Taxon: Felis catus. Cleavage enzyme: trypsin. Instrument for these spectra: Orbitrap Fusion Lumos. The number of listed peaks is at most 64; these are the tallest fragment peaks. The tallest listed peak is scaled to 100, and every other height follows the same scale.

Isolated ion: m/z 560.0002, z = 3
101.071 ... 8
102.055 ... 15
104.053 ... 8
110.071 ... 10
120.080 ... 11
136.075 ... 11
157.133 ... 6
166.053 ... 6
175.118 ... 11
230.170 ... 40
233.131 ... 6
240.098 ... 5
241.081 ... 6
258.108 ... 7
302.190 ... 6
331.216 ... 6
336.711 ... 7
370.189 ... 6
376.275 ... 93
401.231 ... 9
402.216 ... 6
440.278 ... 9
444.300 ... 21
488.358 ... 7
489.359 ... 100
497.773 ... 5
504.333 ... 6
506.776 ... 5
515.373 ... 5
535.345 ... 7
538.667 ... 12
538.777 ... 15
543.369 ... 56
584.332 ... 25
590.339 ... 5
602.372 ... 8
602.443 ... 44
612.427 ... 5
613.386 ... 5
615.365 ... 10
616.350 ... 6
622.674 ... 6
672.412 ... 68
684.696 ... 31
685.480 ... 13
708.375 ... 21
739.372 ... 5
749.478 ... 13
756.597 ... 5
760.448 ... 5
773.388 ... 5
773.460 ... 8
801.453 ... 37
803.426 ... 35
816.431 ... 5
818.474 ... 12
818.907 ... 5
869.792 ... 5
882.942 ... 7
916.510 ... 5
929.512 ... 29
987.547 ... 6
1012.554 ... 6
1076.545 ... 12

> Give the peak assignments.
{"y1 +K[TMT6plex]": 376.28, "y2 +L": 489.36, "y3 +I": 602.44, "y4 +M[Oxidation]": 749.48, "b1 +[TMT6plex]-T": 331.22, "b2 +I": 444.30, "b3 +V": 543.37, "b4 +E": 672.41, "b5 +E": 801.45, "b6 +Q": 929.51, "b7 +M[Oxidation]": 1076.55, "y4-CH4SO": 685.48, "b7-CH4SO": 1012.55, "a3": 515.37, "a5": 773.46, "prec-CH4SO 3+": 538.67, "internal-EQ-H2O": 240.10, "internal-EQ": 258.11, "Imm-Q": 101.07, "Imm-E": 102.06, "Imm-M": 104.05, "whole tag": 230.17}

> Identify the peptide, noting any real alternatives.
[TMT6plex]-TIVEEQM[Oxidation]ILK[TMT6plex] - 99%

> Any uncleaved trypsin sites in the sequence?
Count: 0.

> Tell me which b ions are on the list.
b1, b2, b3, b4, b5, b6 and b7.